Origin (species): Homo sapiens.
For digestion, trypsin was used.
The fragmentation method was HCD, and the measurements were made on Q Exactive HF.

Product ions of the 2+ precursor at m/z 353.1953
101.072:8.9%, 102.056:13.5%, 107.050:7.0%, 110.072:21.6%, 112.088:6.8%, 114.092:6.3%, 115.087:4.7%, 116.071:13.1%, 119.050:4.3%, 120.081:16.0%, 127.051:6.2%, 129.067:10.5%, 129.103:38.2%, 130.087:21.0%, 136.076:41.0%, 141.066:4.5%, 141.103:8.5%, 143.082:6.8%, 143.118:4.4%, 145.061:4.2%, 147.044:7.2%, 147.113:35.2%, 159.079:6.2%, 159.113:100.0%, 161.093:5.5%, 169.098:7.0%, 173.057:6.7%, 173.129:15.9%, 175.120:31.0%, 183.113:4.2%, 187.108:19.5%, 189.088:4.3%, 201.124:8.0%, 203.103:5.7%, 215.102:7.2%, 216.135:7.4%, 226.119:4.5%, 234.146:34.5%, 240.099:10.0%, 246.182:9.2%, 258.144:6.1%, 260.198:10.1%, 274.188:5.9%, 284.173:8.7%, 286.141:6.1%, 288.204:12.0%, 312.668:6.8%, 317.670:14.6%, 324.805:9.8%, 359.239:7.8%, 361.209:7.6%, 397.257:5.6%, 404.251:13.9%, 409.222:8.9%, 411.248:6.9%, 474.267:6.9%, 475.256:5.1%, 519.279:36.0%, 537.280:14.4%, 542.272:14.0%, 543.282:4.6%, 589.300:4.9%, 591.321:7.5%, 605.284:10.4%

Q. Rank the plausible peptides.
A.
1. SVDGISK | fairly confident

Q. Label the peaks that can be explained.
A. y1-H2O = 129.103, y1-NH3 = 130.087, y1 = 147.113, a2 = 159.113, b2-H2O = 169.098, b2 = 187.108, y2-H2O = 216.135, y2 = 234.146, int. GIS = 258.144, int. DGI = 286.141, y4 = 404.251, y5 = 519.279